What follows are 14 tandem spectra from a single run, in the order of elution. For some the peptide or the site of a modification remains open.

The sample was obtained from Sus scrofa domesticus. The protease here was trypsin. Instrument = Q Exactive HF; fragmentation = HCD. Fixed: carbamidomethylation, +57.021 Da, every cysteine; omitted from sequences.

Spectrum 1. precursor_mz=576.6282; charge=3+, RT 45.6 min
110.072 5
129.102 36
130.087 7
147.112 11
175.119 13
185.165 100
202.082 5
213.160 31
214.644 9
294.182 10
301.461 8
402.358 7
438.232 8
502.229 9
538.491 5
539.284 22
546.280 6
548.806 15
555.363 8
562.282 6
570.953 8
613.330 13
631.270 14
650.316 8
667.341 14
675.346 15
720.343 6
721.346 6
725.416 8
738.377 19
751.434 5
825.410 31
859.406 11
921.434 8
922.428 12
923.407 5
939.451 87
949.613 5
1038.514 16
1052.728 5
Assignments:
- y1 +R, 175.119
- y5, 555.363
- y10^2+, 548.806
- y11^2+ +E, 613.330
- b4, 502.229
- b5 +E, 631.270
- b13^2+, 720.343
Rank 1: TREDEPACGRPLGIR as its M+1 isotope 90%
Share of listed intensity explained: 13% | Precursor neutral mass: 1726.863 Da (M+1 peak)

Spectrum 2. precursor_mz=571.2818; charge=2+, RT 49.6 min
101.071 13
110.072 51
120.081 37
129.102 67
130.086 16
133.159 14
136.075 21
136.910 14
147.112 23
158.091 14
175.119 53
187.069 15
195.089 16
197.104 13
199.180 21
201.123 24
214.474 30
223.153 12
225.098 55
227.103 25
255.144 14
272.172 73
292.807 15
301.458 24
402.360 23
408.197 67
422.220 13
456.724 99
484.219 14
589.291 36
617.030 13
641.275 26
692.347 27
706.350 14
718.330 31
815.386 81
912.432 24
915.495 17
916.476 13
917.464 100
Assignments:
- y1 +R, 175.119
- y2 +P, 272.172
- y5 +TSE, 589.291
- y6 +E, 718.330
- y7 +P, 815.386
- y7^2+, 408.197
- y8 +P, 912.432
- y8^2+, 456.724
- y1-17, 158.091
- y2-17, 255.144
- a2, 201.123
- internal-PE, 227.103
- internal-PPETSE, 641.275
Rank 1: LDPPETSEPR as its M+1 isotope 99%
Share of listed intensity explained: 45% | Precursor neutral mass: 1140.549 Da (M+1 peak)

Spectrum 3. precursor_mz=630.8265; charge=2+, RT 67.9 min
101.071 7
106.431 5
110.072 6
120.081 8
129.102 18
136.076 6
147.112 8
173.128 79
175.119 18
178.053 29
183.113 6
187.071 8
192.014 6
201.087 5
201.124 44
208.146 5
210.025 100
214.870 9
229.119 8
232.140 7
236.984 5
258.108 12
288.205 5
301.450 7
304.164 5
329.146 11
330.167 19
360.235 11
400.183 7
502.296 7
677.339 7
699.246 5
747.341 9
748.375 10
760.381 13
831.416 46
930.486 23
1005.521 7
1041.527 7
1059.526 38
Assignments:
- y1 +R, 175.119
- y4 +EVV, 502.296
- y6 +EE, 760.381
- y7 +A, 831.416
- y8 +V, 930.486
- y9 +E, 1059.526
- b2 +TV, 201.124
- b3 +E, 330.167
- y9-18, 1041.527
- b2-18, 183.113
- a2, 173.128
- internal-AE, 201.087
- internal-VE, 229.119
Rank 1: TVEVAEEEVVR as its M+1 isotope 99%
Share of listed intensity explained: 49% | Precursor neutral mass: 1259.638 Da (M+1 peak)

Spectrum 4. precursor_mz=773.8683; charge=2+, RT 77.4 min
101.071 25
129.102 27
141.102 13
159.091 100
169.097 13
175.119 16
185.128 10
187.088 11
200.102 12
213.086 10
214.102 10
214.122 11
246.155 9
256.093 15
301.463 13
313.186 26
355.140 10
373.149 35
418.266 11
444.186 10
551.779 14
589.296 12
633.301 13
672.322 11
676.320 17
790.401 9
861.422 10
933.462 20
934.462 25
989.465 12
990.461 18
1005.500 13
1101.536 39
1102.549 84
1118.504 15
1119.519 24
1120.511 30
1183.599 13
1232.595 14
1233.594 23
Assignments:
- y6, 589.296
- y7 +S, 676.320
- y10 +GSL, 933.462
- y12 +PA, 1101.536
- b3 +ADW, 373.149
- b4 +A, 444.186
- y1-18, 129.102
- b3-18, 355.140
- imm Q, 101.071
- imm W, 159.091
- y10 M+1, 934.462
Rank 1: ADWAPAGSLSGEAGQK as its M+2 isotope 90%
Share of listed intensity explained: 40% | Precursor neutral mass: 1545.722 Da (M+2 peak)

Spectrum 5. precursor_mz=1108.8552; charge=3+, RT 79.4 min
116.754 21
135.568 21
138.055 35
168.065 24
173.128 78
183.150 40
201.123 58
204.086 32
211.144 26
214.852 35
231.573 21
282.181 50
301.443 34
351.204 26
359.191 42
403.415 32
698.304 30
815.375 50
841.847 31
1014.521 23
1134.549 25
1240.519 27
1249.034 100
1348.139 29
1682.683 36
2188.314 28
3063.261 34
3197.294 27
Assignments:
- y15, 1682.683
- y15^2+, 841.847
- y24^2+, 1249.034
- b2 +TV, 201.123
- b4 +GT, 359.191
- y24-17^2+, 1240.519
- a2, 173.128
- internal-PIA, 282.181
Rank 1: TVGTPIASVPGSTNTGTVPGSEKDSESMETEEK as its M+2 isotope 60%; alternatively something unlisted 40%
Precursor neutral mass: 3323.544 Da (M+2 peak)

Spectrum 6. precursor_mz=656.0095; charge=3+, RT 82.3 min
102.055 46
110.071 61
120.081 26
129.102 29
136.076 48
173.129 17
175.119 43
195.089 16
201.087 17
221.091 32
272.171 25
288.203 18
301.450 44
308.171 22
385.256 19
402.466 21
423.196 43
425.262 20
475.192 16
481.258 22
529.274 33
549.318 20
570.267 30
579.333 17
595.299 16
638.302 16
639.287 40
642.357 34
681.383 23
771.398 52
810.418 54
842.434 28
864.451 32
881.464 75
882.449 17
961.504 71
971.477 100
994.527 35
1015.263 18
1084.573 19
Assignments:
- y1 +R, 175.119
- y2 +L, 288.203
- y3 +H, 425.262
- y5 +QQ, 681.383
- y6 +E, 810.418
- y7 +A, 881.464
- y8 +L, 994.527
- b5, 529.274
- b6 +L, 642.357
- b7 +E, 771.398
- b8 +A, 842.434
- b9 +E, 971.477
- b10 +L, 1084.573
- internal-EA, 201.087
- imm E, 102.055
- imm H, 110.071
Rank 1: GRVSELEAELAEQQHLR as its M+1 isotope 99%
Share of listed intensity explained: 50% | Protein match: Huntingtin-interacting protein 1 (HIP1, A0A0B8RZH9) | Residues: 380-396 | Precursor neutral mass: 1965.007 Da (M+1 peak)

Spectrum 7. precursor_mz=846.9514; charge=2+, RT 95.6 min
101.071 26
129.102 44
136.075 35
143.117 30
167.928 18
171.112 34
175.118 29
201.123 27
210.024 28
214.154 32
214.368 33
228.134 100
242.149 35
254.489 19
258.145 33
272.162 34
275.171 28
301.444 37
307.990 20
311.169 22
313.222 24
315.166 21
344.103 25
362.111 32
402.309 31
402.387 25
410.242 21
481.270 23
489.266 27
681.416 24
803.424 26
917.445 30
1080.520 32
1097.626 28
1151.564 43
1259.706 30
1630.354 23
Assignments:
- y2 +QK, 275.171
- y4 +DV, 489.266
- y7 +SVQ, 803.424
- y9 +YN, 1080.520
- y10 +A, 1151.564
- b2 +VA, 171.112
- b3 +G, 228.134
- y1-18, 129.102
- y2-17, 258.145
- b5-18, 410.242
- a2, 143.117
- internal-AGI, 242.149
- internal-SLA, 272.162
- internal-SVQ, 315.166
- imm Q, 101.071
- imm Y, 136.075
Rank 1: VAGISLAYNSVQDVQK as its M+1 isotope 90%
Share of listed intensity explained: 50% | Precursor neutral mass: 1691.888 Da (M+1 peak)

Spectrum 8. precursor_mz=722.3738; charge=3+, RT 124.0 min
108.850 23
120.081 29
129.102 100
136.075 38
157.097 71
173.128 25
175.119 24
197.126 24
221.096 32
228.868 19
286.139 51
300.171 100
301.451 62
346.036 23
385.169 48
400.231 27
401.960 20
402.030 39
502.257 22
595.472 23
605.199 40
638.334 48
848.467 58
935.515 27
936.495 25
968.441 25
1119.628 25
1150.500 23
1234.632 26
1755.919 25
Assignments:
- y1 +R, 175.119
- y3 +PQ, 400.231
- y5 +HT, 638.334
- y7 +PI, 848.467
- y8 +S, 935.515
- y10 +AL, 1119.628
- y11 +D, 1234.632
- b2 +GV, 157.097
- b3 +E, 286.139
- a2, 129.102
- internal-PTAD, 385.169
- imm F, 120.081
Rank 1: GVEFPTADLDALSPIHTPQR as its M+1 isotope 90%
Share of listed intensity explained: 48% | Precursor neutral mass: 2164.100 Da (M+1 peak)

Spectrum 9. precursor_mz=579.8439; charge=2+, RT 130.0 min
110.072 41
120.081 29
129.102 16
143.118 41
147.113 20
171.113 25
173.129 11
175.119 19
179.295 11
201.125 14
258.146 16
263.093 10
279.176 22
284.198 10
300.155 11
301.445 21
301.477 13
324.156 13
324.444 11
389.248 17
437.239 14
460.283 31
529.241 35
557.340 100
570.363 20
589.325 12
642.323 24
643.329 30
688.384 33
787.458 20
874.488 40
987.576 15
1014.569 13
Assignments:
- y1 +K, 147.113
- y4 +AIE, 460.283
- y5 +E, 589.325
- y6 +V, 688.384
- y7 +V, 787.458
- y8 +S, 874.488
- y9 +L, 987.576
- b2 +GL, 171.113
- b3 +L, 284.198
- y1-18, 129.102
- y2-18, 258.146
- a2, 143.118
- internal-VEA, 300.155
Rank 1: GLLSVVEAIEK as its M+1 isotope 99%
Share of listed intensity explained: 38% | Precursor neutral mass: 1157.673 Da (M+1 peak)

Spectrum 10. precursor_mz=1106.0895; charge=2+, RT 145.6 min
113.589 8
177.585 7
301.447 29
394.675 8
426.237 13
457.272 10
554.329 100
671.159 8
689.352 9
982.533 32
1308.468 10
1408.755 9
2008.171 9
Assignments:
- y4, 457.272
- y5 +P, 554.329
- y9, 982.533
Rank 1: GTEATGATILEAIPMSIPPNVK as its M+1 isotope 60%; alternatively something unlisted 40%
Precursor neutral mass: 2210.164 Da (M+1 peak)

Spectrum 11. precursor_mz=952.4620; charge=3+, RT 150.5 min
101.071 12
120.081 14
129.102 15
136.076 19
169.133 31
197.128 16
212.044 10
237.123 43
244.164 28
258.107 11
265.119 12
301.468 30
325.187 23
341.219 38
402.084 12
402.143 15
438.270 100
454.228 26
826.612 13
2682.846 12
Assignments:
- y2 +PK, 244.164
- y3 +P, 341.219
- y4 +P, 438.270
- b2 +TY, 265.119
- y1-18, 129.102
- a2, 237.123
- internal-PV-28, 169.133
- internal-PV, 197.128
- internal-QE, 258.107
- internal-PVQ, 325.187
- internal-PVQE, 454.228
- imm Q, 101.071
- imm F, 120.081
- imm Y, 136.076
Rank 1: TYPVQEYFLEDCIQMTHFIPPPK as its M+2 isotope 60%; alternatively something unlisted 40%
Precursor neutral mass: 2854.364 Da (M+2 peak)

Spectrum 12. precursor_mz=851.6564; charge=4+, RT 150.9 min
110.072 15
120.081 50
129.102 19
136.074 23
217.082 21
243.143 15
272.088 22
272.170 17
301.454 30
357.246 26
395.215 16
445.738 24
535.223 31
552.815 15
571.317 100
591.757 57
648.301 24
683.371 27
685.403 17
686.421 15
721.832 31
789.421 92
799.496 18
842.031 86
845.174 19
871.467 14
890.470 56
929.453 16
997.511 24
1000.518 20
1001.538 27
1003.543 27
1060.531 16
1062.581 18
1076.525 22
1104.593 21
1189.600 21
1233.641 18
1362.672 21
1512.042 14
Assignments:
- y3 +PLK, 357.246
- y6 +PND, 683.371
- y9 +FTE, 1060.531
- b9^2+, 535.223
- b10^2+ +L, 591.757
- b11^2+ +L, 648.301
- b12^2+ +F, 721.832
- y1-18, 129.102
- imm H, 110.072
- imm F, 120.081
Rank 1: MHRDDGLEDLLFLPSGTTDASAFTEPNDPLK as its M+1 isotope 60%; alternatively something unlisted 40%
Precursor neutral mass: 3402.596 Da (M+1 peak)

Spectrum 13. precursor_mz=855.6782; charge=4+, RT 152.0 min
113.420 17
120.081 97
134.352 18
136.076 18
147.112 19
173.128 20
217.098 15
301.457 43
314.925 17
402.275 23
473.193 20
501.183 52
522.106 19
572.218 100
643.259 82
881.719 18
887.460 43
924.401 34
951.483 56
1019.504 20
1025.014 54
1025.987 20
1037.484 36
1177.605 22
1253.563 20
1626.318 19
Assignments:
- y1 +K, 147.112
- y18^2+, 951.483
- y19^2+ +F, 1025.014
- b9, 924.401
- b10 +I, 1037.484
- b12-18, 1253.563
- a2, 173.128
- imm F, 120.081
Rank 1: TVIGDHGDEIFSVFGAPFLRGDAPEEEVSLSK as its M+1 isotope 60%; alternatively something unlisted 40%
Precursor neutral mass: 3418.684 Da (M+1 peak)

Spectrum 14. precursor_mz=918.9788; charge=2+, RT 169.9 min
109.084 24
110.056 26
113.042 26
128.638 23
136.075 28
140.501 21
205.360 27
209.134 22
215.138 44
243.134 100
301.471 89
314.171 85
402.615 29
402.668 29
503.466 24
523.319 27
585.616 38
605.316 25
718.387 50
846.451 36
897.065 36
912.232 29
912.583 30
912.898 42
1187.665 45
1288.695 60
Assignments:
- y5, 605.316
- y6 +L, 718.387
- y7 +Q, 846.451
- y10 +DLL, 1187.665
- y11 +T, 1288.695
- b2 +LE, 243.134
- b3 +A, 314.171
- a2, 215.138
- imm Y, 136.075
Rank 1: LEAAYTDLLQLLESEK as its M+1 isotope 90%
Share of listed intensity explained: 47% | Protein match: Tubulin-specific chaperone A (TBCA, A0A8D0ZRK3) | Residues: 90-105 | Precursor neutral mass: 1835.943 Da (M+1 peak)